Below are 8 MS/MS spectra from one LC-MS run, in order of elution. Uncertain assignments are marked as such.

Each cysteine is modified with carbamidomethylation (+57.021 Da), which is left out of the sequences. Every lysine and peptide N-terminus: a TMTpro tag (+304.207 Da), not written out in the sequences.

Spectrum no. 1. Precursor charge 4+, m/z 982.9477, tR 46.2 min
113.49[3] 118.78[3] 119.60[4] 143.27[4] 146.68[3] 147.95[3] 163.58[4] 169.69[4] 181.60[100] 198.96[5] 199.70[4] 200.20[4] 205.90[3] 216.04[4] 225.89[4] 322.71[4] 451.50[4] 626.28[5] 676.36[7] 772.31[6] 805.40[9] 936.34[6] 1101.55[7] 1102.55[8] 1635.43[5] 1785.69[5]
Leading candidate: DGQAEPAQPEQAAEAPAESSAQPNQLEPGASS(+79.97)PER
Confidence in the match: tentative, 40%
Next best: DGQAEPAQPEQAAEAPAESSAQPNQLEPGAS(+79.97)SPER (doubtful, 10%); something unlisted (tentative, 50%)
Fragment ions under the best match:
* 676.36 = b4
* 805.40 = b5
* 1101.55 = b8
* 1102.55 = b8 iso1

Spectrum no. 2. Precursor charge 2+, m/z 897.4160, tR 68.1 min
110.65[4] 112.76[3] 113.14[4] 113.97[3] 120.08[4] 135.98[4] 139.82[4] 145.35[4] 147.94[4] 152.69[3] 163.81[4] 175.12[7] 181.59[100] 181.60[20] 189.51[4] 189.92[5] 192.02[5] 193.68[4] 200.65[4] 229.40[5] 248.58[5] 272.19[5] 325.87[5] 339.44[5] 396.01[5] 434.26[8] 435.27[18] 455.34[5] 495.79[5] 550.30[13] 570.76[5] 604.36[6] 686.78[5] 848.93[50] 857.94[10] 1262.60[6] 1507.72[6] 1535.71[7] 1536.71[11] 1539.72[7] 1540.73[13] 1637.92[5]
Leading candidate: EAVS(+79.97)AASEDDIFR
Confidence in the match: tentative, 55%
Next best: EAVSAAS(+79.97)EDDIFR (doubtful, 30%)
Protein match: Voltage-dependent L-type calcium channel subunit alpha-1C (Cacna1c, Q01815)
Protein positions: 1685-1697
Fragment ions under the best match:
* 120.08 = F immonium
* 175.12 = y1
* 434.26 = b1
* 435.27 = y3
* 550.30 = y4
* 604.36 = b3
* 1262.60 = y12-98

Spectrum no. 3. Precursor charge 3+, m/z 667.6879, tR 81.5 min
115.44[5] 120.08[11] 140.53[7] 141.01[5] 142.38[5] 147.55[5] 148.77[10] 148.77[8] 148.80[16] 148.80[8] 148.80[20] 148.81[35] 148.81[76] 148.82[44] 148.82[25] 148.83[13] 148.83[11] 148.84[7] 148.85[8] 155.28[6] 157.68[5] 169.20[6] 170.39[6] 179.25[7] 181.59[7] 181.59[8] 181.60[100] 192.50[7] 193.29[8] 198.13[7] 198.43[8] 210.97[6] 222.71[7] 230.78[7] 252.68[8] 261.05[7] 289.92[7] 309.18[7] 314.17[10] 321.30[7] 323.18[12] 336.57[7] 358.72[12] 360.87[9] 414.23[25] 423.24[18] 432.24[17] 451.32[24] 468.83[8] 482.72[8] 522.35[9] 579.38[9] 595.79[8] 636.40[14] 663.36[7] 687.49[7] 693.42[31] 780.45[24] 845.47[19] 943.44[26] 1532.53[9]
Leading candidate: STS(+79.97)TVTLFSGGGAK
Confidence in the match: tentative, 40%
Next best: STST(+79.97)VTLFSGGGAK (doubtful, 25%); ST(+79.97)STVTLFSGGGAK (doubtful, 20%); S(+79.97)TSTVTLFSGGGAK (doubtful, 15%)
Protein match: Myocardial zonula adherens protein (Myzap, Q3UIJ9)
Protein positions: 4-17
Fragment ions under the best match:
* 120.08 = F immonium
* 451.32 = y1
* 522.35 = y2
* 579.38 = y3
* 636.40 = y4
* 663.36 = b4-98
* 693.42 = y5
* 780.45 = y6
* 943.44 = b6-18

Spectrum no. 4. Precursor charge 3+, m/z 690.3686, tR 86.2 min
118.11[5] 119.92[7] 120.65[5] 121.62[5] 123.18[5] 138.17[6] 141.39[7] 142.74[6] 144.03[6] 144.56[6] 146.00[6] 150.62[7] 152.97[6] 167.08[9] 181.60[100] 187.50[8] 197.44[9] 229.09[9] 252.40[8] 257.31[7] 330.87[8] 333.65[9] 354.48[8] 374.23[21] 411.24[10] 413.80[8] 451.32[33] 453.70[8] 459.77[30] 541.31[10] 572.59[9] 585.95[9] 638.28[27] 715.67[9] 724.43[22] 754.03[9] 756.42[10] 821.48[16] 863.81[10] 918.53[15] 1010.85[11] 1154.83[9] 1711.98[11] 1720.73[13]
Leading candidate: S(+79.97)PSPTPSLPPSWK
Confidence in the match: fairly confident, 85%
Next best: something unlisted (doubtful, 15%)
Cleavages seen: 4 of 12
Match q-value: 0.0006
Protein match: Synaptopodin 2-like protein (Synpo2l, Q8BWB1)
Protein positions: 787-799
Residues whose order the peaks leave open: S1-L8, S11-W12
Fragment ions:
* 411.24 = y4(2+)
* 451.32 = y1
* 459.77 = y5(2+)
* 638.28 = b3-18
* 724.43 = y3
* 756.42 = b5-98
* 821.48 = y4
* 918.53 = y5

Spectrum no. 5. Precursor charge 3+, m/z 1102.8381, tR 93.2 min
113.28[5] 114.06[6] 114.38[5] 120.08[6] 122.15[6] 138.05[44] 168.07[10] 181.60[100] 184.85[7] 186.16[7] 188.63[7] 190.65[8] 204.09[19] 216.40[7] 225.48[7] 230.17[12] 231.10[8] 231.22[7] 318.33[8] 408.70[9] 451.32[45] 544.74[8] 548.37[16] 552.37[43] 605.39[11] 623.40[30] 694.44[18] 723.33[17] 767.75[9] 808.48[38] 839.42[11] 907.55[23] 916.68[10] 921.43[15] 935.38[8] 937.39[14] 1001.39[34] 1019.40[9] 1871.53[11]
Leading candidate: M(+15.99)SDS(+79.97)PTPCSGSSFEDTEALVNAATK
Confidence in the match: leaning, 75%
Next best: M(+15.99)S(+79.97)DSPTPCSGSSFEDTEALVNAATK (doubtful, 10%)
Protein match: Transforming acidic coiled-coil-containing protein 2 (Tacc2, Q9JJG0)
Protein positions: 768-792
Fragment ions under the best match:
* 120.08 = F immonium
* 231.10 = TE internal
* 451.32 = y1
* 552.37 = y2
* 605.39 = y3-18
* 623.40 = y3
* 694.44 = y4
* 723.33 = b4-98
* 808.48 = y5
* 907.55 = y6
* 921.43 = b6-98
* 1001.39 = b6-18
* 1019.40 = b6

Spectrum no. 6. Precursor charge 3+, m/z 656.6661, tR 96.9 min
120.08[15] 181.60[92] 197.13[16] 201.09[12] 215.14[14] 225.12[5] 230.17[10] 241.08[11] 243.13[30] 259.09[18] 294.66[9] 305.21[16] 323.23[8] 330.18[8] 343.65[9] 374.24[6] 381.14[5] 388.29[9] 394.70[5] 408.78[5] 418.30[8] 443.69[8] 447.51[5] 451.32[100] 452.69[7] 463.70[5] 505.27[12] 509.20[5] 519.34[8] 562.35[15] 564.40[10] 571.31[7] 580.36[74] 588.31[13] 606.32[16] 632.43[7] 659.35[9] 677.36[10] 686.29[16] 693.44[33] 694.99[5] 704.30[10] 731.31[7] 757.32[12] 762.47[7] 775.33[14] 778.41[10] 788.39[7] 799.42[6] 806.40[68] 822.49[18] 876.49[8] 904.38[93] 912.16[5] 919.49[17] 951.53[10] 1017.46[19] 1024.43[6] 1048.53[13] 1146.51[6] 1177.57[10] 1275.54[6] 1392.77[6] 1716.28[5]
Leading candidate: S(+79.97)MTAELEELEK
Confidence in the match: confident, 99%
Cleavages seen: 8 of 10
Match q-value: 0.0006
Residues whose order the peaks leave open: S1-T3
Fragment ions:
* 201.09 = AE internal
* 215.14 = EL-28 internal
* 225.12 = EL-18 internal
* 241.08 = EE-18 internal
* 243.13 = EL internal
* 259.09 = EE internal
* 305.21 = cleaved tag
* 451.32 = y1
* 505.27 = b2-98
* 562.35 = y2-18
* 580.36 = y2
* 606.32 = b3-98
* 677.36 = b4-98
* 686.29 = b3-18
* 693.44 = y3
* 704.30 = b3
* 757.32 = b4-18
* 775.33 = b4
* 806.40 = b5-98
* 822.49 = y4
* 904.38 = b5
* 919.49 = b6-98
* 951.53 = y5
* 1017.46 = b6
* 1048.53 = b7-98
* 1146.51 = b7
* 1177.57 = b8-98
* 1275.54 = b8

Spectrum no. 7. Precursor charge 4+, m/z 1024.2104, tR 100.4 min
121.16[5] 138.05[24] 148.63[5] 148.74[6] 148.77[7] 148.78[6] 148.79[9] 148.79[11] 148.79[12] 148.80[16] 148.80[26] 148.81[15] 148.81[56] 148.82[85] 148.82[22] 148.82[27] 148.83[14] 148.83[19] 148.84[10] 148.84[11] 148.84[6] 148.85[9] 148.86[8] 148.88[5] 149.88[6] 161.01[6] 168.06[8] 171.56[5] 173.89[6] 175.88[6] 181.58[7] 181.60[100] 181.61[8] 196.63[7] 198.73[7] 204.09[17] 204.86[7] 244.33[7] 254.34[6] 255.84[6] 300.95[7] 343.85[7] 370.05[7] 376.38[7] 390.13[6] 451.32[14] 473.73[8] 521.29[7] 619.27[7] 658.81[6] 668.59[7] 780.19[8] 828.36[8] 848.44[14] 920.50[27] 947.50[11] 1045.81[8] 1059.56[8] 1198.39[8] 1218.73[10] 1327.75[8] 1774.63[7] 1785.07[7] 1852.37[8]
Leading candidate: DTVNNVDT(+79.97)SSSDFTM(+15.99)LQEMEEASLEPENEK
Confidence in the match: doubtful, 10%
Next best: DTVNNVDTS(+79.97)SSDFTM(+15.99)LQEMEEASLEPENEK (doubtful, 10%); DTVNNVDT(+79.97)SSSDFTMLQEM(+15.99)EEASLEPENEK (doubtful, 10%); DTVNNVDTSS(+79.97)SDFTM(+15.99)LQEMEEASLEPENEK (doubtful, 10%); something unlisted (tentative, 60%)
Fragment ions under the best match:
* 451.32 = y1
* 521.29 = b2
* 848.44 = b5
* 920.50 = y5
* 947.50 = b6

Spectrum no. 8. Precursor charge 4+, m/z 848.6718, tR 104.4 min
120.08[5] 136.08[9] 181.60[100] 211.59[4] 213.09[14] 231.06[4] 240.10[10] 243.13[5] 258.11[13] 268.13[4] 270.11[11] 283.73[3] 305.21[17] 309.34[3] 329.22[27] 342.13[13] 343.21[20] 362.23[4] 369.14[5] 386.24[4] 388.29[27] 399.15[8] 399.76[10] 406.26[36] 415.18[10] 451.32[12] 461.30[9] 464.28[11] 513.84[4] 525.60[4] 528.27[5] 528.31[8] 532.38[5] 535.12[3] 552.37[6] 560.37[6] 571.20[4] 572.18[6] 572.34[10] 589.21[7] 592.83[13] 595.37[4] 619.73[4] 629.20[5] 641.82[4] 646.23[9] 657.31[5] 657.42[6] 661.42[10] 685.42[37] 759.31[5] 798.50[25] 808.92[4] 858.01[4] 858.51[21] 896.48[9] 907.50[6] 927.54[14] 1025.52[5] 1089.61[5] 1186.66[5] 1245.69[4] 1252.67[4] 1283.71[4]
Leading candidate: TPS(+79.97)LLEQEVKPSTELEYLGPDEND
Confidence in the match: fairly confident, 90%
Cleavages seen: 7 of 23
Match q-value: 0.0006
Protein match: Solute carrier family 2, facilitated glucose transporter member 4 (Slc2a4, P14142)
Protein positions: 486-509
Residues whose order the peaks leave open: P2-L5, Q7-K10, P11-Y17, P20-D24
Fragment ions:
* 136.08 = Y immonium
* 231.06 = y2-17
* 270.11 = GPD internal
* 305.21 = cleaved tag
* 342.13 = PDE internal
* 399.15 = GPDE internal
* 406.26 = b1
* 415.18 = PSTE internal
* 528.27 = PSTEL internal
* 571.20 = y5-18
* 572.18 = y5-17
* 572.34 = b3-98
* 589.21 = y5
* 629.20 = y6-17
* 646.23 = y6
* 657.31 = PSTELE internal
* 661.42 = EVK internal
* 685.42 = b4-98
* 759.31 = y7
* 798.50 = b5-98
* 858.51 = b10-98(2+)
* 896.48 = b5
* 907.50 = b10(2+)
* 927.54 = b6-98
* 1025.52 = b6
* 1186.66 = b16-98(2+)
* 1283.71 = b9-98

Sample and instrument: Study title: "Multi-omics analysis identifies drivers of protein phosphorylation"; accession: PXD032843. Sample: Mus musculus. Urea lysis, reduction/alkylation, Lys-C/trypsin digestion, TMT16plex (heart, kidney) or TMT11plex (liver) labelling with pooled reference channel, Fe-NTA phosphopeptide enrichment; nanoLC on Orbitrap Eclipse/Lumos, SPS-MS3, FAIMS. Proteolysis was carried out with trypsin. The technique used to fragment the peptides was HCD.